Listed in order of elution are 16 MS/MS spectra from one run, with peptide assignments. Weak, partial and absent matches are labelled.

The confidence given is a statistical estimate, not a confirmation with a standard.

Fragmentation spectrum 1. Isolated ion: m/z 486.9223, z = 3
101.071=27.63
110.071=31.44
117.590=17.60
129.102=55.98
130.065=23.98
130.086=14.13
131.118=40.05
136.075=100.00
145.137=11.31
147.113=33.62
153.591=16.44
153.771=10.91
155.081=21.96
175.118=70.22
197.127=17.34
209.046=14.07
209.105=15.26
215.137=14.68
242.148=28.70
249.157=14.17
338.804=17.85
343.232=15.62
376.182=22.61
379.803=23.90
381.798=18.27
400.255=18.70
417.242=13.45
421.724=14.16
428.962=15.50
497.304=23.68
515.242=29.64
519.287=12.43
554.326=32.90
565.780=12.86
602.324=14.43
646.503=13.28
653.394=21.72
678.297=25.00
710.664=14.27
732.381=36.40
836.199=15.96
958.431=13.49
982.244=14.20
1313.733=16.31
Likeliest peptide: KADEAYQVGPGPVK (confidence 0.99)
Labelled peaks: 101.071 is immonium Q, 129.102 is y1-H2O, 130.086 is y1-NH3, 136.075 is immonium Y, 147.113 is y1, 249.157 is y5++, 343.232 is y3, 400.255 is y4, 497.304 is y5, 515.242 is b5, 554.326 is y6, 653.394 is y7, 678.297 is b6

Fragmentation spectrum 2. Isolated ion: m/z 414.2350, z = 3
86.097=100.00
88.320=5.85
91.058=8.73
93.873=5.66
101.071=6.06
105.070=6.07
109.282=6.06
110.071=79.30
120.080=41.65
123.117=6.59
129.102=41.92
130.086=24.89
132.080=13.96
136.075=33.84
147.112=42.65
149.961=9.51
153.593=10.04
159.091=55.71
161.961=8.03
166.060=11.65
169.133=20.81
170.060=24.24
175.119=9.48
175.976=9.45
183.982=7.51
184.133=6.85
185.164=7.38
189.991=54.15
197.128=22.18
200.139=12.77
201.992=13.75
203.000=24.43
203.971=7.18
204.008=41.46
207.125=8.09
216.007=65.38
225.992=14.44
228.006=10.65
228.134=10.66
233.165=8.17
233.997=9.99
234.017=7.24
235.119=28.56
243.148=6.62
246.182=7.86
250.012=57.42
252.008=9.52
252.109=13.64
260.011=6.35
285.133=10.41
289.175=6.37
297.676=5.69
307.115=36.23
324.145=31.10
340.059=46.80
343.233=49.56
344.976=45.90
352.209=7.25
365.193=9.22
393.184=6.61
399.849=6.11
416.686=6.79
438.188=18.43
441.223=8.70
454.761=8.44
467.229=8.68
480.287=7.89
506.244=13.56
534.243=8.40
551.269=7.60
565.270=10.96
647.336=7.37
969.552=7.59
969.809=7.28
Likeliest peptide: WHNLLPHPVK (confidence 0.99)
Labelled peaks: 86.097 is immonium L/I, 110.071 is immonium H, 129.102 is y1-H2O, 130.086 is y1-NH3, 147.112 is y1, 159.091 is immonium W, 246.182 is y2, 289.175 is y5++, 324.145 is b2, 343.233 is y3, 352.209 is y9+++, 365.193 is HNL internal, 438.188 is b3, 441.223 is b7-NH3++, 480.287 is y4, 534.243 is b4-NH3, 551.269 is b4

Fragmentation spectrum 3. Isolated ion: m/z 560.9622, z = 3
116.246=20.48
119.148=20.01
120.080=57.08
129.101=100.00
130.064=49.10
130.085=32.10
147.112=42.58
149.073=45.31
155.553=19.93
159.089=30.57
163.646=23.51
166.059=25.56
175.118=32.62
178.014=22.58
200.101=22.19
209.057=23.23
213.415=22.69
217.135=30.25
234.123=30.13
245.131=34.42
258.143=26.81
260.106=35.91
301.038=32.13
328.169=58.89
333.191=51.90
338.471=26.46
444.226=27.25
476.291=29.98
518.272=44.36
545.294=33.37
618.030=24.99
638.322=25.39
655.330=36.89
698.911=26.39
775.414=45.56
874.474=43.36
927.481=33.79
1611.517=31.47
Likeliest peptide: MQGPRPFLVHGQWK (confidence 0.99)
Labelled peaks: 120.080 is immonium F, 129.101 is y1-H2O, 130.085 is y1-NH3, 147.112 is y1, 159.089 is immonium W, 260.106 is b2, 328.169 is y5++, 333.191 is y2, 444.226 is y3-NH3, 518.272 is y4, 655.330 is y5, 775.414 is y13++, 927.481 is b8

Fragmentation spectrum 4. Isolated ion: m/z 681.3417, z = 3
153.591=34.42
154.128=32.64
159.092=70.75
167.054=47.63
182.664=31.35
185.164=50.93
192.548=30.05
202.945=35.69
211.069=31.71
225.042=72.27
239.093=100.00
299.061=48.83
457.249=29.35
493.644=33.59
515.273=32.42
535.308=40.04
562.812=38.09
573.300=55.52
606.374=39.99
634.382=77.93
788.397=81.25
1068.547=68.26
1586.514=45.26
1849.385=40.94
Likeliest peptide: RHAVAVVGYDWSGAGPGTNK (confidence 0.90)
Labelled peaks: 159.092 is immonium W, 535.308 is b5, 573.300 is y6, 634.382 is b6, 788.397 is y9, 1068.547 is b10

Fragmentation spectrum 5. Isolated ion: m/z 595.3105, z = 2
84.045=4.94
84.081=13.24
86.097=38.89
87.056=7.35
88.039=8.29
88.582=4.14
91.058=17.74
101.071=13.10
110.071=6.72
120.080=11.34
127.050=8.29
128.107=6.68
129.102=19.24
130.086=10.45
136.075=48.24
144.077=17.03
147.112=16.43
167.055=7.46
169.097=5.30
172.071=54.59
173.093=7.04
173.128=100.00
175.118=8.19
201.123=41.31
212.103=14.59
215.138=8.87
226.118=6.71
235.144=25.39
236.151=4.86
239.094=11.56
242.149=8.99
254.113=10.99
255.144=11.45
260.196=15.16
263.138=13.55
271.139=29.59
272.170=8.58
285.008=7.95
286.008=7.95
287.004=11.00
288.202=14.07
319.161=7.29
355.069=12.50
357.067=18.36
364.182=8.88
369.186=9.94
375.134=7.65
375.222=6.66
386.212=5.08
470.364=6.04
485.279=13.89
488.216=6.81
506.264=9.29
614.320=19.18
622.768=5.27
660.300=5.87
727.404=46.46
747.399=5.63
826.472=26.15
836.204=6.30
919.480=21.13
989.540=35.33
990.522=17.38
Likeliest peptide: NGVTALQMDIK (confidence 0.90)
Labelled peaks: 84.045 is immonium Q-NH3, 84.081 is immonium K-NH3, 86.097 is immonium L/I, 87.056 is a1, 88.039 is immonium D, 101.071 is immonium Q, 129.102 is y1-H2O, 130.086 is y1-NH3, 144.077 is a2, 147.112 is y1, 172.071 is b2, 254.113 is b3-NH3, 260.196 is y2, 271.139 is b3, 375.134 is QMD internal, 375.222 is y3, 488.216 is LQMD internal, 506.264 is y4, 747.399 is y6, 919.480 is y8

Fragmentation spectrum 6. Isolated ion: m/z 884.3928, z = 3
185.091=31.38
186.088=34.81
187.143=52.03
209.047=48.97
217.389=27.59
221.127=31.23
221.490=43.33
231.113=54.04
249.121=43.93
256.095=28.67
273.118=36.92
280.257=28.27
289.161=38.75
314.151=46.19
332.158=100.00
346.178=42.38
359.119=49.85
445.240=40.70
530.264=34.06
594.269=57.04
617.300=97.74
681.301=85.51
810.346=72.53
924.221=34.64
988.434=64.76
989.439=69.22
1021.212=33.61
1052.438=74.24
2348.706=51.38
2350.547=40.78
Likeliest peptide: FTTIMLDNEVYGNTGGQESGM(ox)TNR (confidence 0.90)
Labelled peaks: 186.088 is GQ internal, 221.127 is a2, 231.113 is b2-H2O, 249.121 is b2, 273.118 is GNT internal, 289.161 is y2, 332.158 is b3-H2O, 346.178 is TIM internal, 359.119 is DNE internal, 445.240 is b4-H2O, 530.264 is y5-CH4SO, 594.269 is y5, 617.300 is y6-CH4SO, 681.301 is y6, 810.346 is y7, 1052.438 is y10

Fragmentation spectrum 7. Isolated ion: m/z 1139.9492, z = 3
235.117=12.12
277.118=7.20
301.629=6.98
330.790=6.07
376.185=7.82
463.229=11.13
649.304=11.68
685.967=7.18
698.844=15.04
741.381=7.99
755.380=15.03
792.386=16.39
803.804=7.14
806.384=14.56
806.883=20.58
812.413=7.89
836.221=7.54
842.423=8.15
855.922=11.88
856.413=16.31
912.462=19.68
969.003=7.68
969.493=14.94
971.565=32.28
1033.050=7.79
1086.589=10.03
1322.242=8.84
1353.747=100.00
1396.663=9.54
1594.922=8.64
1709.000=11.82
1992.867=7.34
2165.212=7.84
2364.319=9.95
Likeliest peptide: GGSIPHEVHGLFGGEHVLLKPAVDGTGIIAGGAVR (confidence 0.60); alternatively other (confidence 0.40)
Labelled peaks: 235.117 is PH internal, 463.229 is PHEV internal, 806.384 is b16++, 806.883 is b16++ M+1, 855.922 is b17++, 912.462 is b18++, 969.003 is b19++, 971.565 is y11, 1033.050 is b20++, 1086.589 is y12, 1353.747 is y15, 1594.922 is y17

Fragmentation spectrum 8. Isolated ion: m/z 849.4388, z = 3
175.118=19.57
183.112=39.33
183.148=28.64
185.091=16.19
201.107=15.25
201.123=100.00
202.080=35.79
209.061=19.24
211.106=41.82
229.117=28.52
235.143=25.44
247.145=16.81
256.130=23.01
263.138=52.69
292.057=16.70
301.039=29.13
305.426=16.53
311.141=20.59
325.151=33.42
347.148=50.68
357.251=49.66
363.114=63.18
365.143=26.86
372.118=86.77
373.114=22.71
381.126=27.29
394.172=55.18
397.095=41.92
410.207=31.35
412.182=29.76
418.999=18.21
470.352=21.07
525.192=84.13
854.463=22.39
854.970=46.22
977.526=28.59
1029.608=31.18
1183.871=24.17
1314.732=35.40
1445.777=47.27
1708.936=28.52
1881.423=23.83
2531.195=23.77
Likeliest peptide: EVNSYFVYVMGEVARPGKYPLK (confidence 0.90)
Labelled peaks: 201.123 is a2, 211.106 is b2-H2O, 229.117 is b2, 325.151 is b3-H2O, 357.251 is y3, 365.143 is NSY internal, 410.207 is YFV internal, 412.182 is b4-H2O, 854.463 is y15++, 977.526 is y17++, 1029.608 is y9, 1314.732 is y12, 1445.777 is y13

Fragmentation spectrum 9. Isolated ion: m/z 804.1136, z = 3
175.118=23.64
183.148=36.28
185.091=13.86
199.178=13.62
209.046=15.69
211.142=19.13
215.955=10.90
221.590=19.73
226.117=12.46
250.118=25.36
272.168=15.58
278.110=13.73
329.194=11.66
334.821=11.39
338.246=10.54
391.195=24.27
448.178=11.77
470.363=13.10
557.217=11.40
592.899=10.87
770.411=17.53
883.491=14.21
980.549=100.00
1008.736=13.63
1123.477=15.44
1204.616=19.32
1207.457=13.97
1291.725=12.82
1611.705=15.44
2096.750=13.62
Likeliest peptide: NYLVDLGKTEAILPIQEQIPR (confidence 0.90)
Labelled peaks: 175.118 is y1, 183.148 is LP-CO internal, 211.142 is LP internal, 250.118 is a2, 272.168 is y2, 278.110 is b2, 391.195 is b3, 770.411 is y6, 883.491 is y7, 980.549 is y8, 1204.616 is b11

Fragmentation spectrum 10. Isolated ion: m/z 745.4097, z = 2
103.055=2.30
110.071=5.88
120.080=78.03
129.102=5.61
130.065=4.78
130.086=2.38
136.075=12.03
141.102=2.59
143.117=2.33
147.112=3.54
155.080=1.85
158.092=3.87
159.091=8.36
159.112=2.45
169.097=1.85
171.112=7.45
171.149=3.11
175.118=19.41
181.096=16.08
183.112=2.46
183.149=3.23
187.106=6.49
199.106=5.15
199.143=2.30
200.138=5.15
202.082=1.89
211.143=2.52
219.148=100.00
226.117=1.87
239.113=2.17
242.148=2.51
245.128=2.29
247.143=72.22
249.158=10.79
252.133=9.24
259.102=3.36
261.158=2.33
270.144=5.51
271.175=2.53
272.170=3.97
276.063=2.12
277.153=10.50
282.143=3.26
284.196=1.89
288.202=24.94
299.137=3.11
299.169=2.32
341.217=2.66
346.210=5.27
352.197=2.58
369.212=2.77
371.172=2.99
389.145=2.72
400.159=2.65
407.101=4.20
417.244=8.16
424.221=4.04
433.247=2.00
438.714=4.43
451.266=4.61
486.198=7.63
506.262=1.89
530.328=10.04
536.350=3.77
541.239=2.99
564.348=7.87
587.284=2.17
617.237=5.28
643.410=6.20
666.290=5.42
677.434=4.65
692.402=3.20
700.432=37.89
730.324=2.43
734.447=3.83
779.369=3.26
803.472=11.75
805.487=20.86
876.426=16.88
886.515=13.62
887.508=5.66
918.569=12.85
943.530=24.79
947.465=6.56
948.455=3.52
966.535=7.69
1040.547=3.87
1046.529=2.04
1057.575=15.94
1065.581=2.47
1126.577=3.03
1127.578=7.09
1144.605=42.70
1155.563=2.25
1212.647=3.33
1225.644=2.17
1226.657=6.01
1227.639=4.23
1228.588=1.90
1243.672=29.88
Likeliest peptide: FVVSNGWGLLELR (confidence 0.99)
Labelled peaks: 120.080 is immonium F, 143.117 is GL-CO internal, 158.092 is y1-NH3, 159.091 is immonium W, 159.112 is VS-CO internal, 169.097 is VS-H2O internal, 171.112 is GL internal, 171.149 is VV-CO internal, 175.118 is y1, 187.106 is VS internal, 199.143 is VV internal, 202.082 is SN internal, 219.148 is a2, 247.143 is b2, 259.102 is SNG internal, 271.175 is y2-NH3, 284.196 is GLL internal, 288.202 is y2, 346.210 is b3, 417.244 is y3, 433.247 is b4, 530.328 is y4, 587.284 is b6-NH3, 643.410 is y5, 700.432 is y6, 886.515 is y7, 943.530 is y8, 1040.547 is y9-NH3, 1057.575 is y9, 1127.578 is y10-NH3, 1144.605 is y10, 1226.657 is y11-NH3, 1243.672 is y11

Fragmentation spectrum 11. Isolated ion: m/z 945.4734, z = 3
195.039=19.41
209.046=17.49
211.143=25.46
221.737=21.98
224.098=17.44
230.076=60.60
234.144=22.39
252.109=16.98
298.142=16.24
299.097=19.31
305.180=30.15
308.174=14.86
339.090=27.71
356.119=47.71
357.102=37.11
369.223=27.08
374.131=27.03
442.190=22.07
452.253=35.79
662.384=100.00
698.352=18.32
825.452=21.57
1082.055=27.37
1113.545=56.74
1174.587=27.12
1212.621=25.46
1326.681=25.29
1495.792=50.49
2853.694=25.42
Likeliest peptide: DNSGLNASSVLSGHGILVC(cam)QYPLFASK (confidence 0.90)
Labelled peaks: 211.143 is PL internal, 230.076 is b2, 234.144 is y2, 252.109 is GHG internal, 299.097 is b3-H2O, 305.180 is y3, 356.119 is b4-H2O, 357.102 is b4-NH3, 374.131 is b4, 452.253 is y4, 662.384 is y6, 825.452 is y7, 1082.055 is y20++, 1113.545 is y9, 1174.587 is y22++, 1212.621 is y10, 1495.792 is y13

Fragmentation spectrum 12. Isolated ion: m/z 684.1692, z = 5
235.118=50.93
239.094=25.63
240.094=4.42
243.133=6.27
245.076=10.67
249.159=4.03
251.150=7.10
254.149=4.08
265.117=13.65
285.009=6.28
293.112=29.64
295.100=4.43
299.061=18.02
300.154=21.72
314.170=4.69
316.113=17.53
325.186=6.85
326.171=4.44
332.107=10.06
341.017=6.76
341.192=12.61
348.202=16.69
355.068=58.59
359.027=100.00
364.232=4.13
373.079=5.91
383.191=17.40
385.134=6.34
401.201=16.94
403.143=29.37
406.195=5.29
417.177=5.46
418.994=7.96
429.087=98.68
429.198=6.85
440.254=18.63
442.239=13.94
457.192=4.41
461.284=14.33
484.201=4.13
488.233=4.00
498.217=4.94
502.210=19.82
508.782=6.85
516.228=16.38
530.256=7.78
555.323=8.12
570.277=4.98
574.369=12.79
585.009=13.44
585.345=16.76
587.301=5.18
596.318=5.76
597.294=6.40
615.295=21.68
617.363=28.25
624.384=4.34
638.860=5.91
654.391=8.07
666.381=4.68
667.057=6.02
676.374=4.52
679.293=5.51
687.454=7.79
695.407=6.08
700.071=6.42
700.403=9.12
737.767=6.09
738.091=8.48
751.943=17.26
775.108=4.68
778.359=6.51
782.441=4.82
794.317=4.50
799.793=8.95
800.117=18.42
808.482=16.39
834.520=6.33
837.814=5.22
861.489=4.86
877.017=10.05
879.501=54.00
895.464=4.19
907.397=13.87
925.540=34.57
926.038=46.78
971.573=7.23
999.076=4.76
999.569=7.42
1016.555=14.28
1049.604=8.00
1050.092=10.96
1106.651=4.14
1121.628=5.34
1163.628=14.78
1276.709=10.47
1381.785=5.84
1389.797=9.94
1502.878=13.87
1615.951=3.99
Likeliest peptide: VSDEAIYEIGEITFPHIIIIFHPQVITHGK (confidence 0.99)
Labelled peaks: 300.154 is EIG internal, 314.170 is EAI internal, 316.113 is DEA internal, 325.186 is PQV internal, 332.107 is SDE internal, 341.192 is y3, 348.202 is PHI internal, 364.232 is HII internal, 401.201 is GEIT internal, 403.143 is SDEA internal, 406.195 is IYE internal, 429.198 is DEAI internal, 440.254 is y8++, 442.239 is y4, 461.284 is PHII internal, 484.201 is b5-H2O, 502.210 is b5, 508.782 is y9++, 555.323 is y5, 574.369 is PHIII internal, 585.009 is y15+++, 585.345 is y15+++ M+1, 587.301 is a6, 615.295 is b6, 617.363 is y16+++, 638.860 is y11++, 654.391 is y6, 666.381 is y17+++, 676.374 is PQVITH internal, 687.454 is PHIIII internal, 695.407 is y12++, 700.071 is y18+++, 700.403 is y18+++ M+1, 737.767 is y19+++, 751.943 is y13++, 778.359 is b7, 782.441 is y7, 799.793 is y21+++, 808.482 is y14++, 861.489 is y8-H2O, 877.017 is y15++, 879.501 is y8, 907.397 is b8, 925.540 is y16++, 926.038 is y16++ M+1, 999.076 is y17++, 999.569 is y17++ M+1, 1016.555 is y9, 1049.604 is y18++, 1163.628 is y10, 1276.709 is y11, 1389.797 is y12, 1502.878 is y13, 1615.951 is y14

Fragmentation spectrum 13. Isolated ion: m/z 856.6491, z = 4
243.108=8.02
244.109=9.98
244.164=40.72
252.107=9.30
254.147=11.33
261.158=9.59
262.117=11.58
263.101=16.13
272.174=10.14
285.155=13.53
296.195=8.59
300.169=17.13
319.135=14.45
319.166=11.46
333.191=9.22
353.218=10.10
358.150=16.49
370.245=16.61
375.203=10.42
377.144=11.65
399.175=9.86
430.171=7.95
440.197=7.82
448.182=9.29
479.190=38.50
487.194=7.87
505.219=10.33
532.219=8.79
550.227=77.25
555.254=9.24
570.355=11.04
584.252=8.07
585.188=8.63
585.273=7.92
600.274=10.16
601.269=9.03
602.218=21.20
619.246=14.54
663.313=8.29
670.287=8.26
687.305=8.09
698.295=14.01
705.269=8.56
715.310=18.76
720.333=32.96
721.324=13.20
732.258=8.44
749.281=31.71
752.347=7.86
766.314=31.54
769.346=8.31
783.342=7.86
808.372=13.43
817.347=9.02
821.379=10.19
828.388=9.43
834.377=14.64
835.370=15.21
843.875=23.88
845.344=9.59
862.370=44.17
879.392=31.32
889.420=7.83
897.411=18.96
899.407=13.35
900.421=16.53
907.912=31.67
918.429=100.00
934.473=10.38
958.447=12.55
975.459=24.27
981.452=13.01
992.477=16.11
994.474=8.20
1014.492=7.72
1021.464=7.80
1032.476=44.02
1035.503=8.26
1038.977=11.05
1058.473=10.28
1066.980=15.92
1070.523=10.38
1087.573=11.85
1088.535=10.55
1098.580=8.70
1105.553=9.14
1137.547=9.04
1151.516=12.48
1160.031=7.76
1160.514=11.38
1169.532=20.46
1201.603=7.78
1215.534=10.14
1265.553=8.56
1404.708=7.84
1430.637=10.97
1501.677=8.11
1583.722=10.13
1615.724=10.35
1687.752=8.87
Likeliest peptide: FDNAGNFIILWGNFGAANANFHNPTGIAC(cam)DGK (confidence 0.99)
Labelled peaks: 243.108 is NAG internal, 244.109 is WG internal, 252.107 is HN internal, 261.158 is FI internal, 262.117 is NF internal, 263.101 is b2, 272.174 is LW-CO internal, 300.169 is LW internal, 319.166 is y3, 358.150 is WGN internal, 375.203 is NFI internal, 377.144 is b3, 399.175 is NFH internal, 430.171 is b4-H2O, 448.182 is b4, 479.190 is y4, 487.194 is b5-H2O, 505.219 is WGNF internal, 532.219 is y5-H2O, 550.227 is y5, 585.273 is y11++, 602.218 is b6-NH3, 619.246 is b6, 663.313 is y6, 720.333 is y7, 749.281 is b7-NH3, 766.314 is b7, 808.372 is y15++, 821.379 is y8, 835.370 is y16-NH3++, 843.875 is y16++, 862.370 is b8-NH3, 879.392 is b8, 899.407 is y18-NH3++, 900.421 is y9-H2O, 907.912 is y18++, 918.429 is y9, 975.459 is b9-NH3, 981.452 is y19++, 992.477 is b9, 1032.476 is y10, 1058.473 is y21-NH3++, 1066.980 is y21++, 1088.535 is b10-NH3, 1105.553 is b10, 1151.516 is y11-H2O, 1160.031 is y22++, 1169.532 is y11, 1430.637 is y13, 1501.677 is y14, 1615.724 is y15

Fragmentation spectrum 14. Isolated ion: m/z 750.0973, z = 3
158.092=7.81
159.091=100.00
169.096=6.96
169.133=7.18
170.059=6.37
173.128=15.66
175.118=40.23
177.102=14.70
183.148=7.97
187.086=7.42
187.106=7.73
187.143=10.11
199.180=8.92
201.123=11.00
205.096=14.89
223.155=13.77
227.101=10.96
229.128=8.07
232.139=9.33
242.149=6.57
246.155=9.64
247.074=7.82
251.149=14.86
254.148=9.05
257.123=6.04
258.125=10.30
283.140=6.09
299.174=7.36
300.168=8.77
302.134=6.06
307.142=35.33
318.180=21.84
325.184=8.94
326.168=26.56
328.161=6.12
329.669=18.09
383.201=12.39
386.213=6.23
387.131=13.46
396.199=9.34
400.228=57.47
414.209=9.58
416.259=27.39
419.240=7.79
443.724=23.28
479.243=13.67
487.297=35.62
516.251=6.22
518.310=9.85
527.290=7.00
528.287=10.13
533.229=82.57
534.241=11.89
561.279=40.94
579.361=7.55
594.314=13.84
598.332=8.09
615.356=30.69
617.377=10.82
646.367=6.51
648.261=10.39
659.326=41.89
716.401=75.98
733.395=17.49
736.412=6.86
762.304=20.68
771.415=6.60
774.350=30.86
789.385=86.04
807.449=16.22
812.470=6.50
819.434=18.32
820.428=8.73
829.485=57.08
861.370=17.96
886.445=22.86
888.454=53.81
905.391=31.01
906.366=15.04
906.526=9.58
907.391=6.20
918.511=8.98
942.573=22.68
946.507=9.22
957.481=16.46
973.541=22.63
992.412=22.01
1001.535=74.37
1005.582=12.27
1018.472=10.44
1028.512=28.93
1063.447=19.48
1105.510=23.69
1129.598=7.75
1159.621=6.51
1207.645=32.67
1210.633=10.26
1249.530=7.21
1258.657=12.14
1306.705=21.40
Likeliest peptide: GFLAPLHAVVSDVILTQAGLAR (confidence 0.99)
Labelled peaks: 158.092 is y1-NH3, 175.118 is y1, 177.102 is a2, 187.086 is b2-H2O, 205.096 is b2, 229.128 is y2-NH3, 242.149 is AGL internal, 246.155 is y2, 257.123 is QAG internal, 300.168 is b3-H2O, 302.134 is VSD internal, 318.180 is b3, 416.259 is y4, 419.240 is APLH internal, 487.297 is y5, 518.310 is PLHAV internal, 598.332 is y6-NH3, 615.356 is y6, 617.377 is PLHAVV internal, 716.401 is y7, 736.412 is b7, 807.449 is b8, 812.470 is y8-NH3, 829.485 is y8, 906.526 is b9, 942.573 is y9, 1005.582 is b10, 1207.645 is b12, 1306.705 is b13
Probably co-isolated: HIYFPLDAAISLMDMQPAGR, charge 3, m/z 749.37; its peaks: 232.139 is y2, 251.149 is b2, 400.228 is y4, 414.209 is b3, 528.287 is y5, 561.279 is b4, 659.326 is y6, 771.415 is b6, 774.350 is y7, 886.445 is b7, 905.391 is y8, 957.481 is b8, 1018.472 is y9, 1028.512 is b9, 1105.510 is y10

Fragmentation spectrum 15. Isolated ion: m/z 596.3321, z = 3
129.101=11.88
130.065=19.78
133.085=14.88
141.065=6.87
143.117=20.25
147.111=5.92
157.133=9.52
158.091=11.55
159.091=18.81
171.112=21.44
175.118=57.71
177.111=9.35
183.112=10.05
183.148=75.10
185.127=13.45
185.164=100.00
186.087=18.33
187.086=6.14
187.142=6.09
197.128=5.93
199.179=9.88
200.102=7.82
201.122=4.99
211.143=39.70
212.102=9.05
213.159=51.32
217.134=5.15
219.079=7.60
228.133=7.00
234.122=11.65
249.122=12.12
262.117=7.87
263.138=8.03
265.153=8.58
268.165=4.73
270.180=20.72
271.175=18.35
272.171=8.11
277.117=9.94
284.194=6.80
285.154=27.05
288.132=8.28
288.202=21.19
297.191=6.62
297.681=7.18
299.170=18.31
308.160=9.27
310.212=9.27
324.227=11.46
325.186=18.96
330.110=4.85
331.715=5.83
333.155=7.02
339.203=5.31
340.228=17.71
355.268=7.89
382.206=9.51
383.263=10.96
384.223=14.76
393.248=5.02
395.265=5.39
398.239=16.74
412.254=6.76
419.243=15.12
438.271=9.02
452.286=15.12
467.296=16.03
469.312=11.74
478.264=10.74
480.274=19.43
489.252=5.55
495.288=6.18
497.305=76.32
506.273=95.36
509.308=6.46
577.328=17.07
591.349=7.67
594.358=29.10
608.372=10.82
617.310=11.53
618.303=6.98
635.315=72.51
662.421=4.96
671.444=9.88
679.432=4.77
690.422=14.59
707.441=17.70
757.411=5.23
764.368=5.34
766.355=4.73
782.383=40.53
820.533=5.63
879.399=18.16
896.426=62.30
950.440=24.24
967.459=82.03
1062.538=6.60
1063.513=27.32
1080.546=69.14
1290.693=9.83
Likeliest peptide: VLGLNPIIANFESMLR (confidence 0.99)
Labelled peaks: 143.117 is LG-CO internal, 157.133 is IA-CO internal, 158.091 is y1-NH3, 171.112 is LG internal, 175.118 is y1, 183.148 is PI-CO internal, 185.127 is IA internal, 185.164 is a2, 186.087 is AN internal, 211.143 is PI internal, 212.102 is NP internal, 213.159 is b2, 219.079 is SM internal, 228.133 is LN internal, 234.122 is NF-CO internal, 249.122 is FE-CO internal, 262.117 is NF internal, 270.180 is b3, 271.175 is y2-NH3, 277.117 is FE internal, 284.194 is LGL internal, 285.154 is GLN internal, 288.202 is y2, 299.170 is IAN internal, 324.227 is PII internal, 325.186 is LNP internal, 333.155 is ANF internal, 355.268 is a4, 382.206 is GLNP internal, 383.263 is b4, 395.265 is PIIA internal, 398.239 is LGLN internal, 412.254 is IIAN internal, 419.243 is y3, 438.271 is LNPI internal, 469.312 is a5, 480.274 is b5-NH3, 489.252 is y4-NH3, 497.305 is b5, 506.273 is y4, 509.308 is PIIAN internal, 577.328 is b6-NH3, 594.358 is b6, 617.310 is y5-H2O, 635.315 is y5, 690.422 is b7-NH3, 707.441 is b7, 764.368 is y6-H2O, 782.383 is y6, 820.533 is b8, 879.399 is y7-NH3, 896.426 is y7, 950.440 is y8-NH3, 967.459 is y8, 1062.538 is y9-H2O, 1063.513 is y9-NH3, 1080.546 is y9

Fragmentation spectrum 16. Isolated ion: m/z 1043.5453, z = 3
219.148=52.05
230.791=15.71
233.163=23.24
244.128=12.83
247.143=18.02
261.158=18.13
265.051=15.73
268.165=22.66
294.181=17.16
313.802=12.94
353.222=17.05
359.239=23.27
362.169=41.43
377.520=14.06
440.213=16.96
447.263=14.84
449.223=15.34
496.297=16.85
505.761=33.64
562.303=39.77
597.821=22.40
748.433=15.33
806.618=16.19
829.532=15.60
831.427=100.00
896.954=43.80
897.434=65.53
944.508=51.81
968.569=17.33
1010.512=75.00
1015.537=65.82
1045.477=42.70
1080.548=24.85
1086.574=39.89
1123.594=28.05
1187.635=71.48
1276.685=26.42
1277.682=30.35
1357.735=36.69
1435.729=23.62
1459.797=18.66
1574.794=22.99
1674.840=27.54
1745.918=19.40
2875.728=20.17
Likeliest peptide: FLPPEGASGSTLILATDTGITAALGFMHAIR (confidence 0.90)
Labelled peaks: 233.163 is a2, 244.128 is TAA internal, 261.158 is b2, 359.239 is y3, 449.223 is LGFM internal, 496.297 is y4, 831.427 is y7, 944.508 is y8, 1015.537 is y9, 1086.574 is y10, 1187.635 is y11, 1357.735 is y13, 1674.840 is y16, 1745.918 is y17

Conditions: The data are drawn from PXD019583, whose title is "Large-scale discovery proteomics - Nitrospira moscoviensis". The origin of the sample is Nitrospira moscoviensis. Sample details: run type: fraction series; strain: M-1; genome: NZ_CP011801.1; material: cells; medium: NOB mineral salts medium with nitrite; setting: membrane bioreactor, steady state; extract: soluble protein fraction, high pH reversed-phase fractionated; fraction: high pH fraction 8. Digestion was done with trypsin. Analysis was carried out on Q Exactive.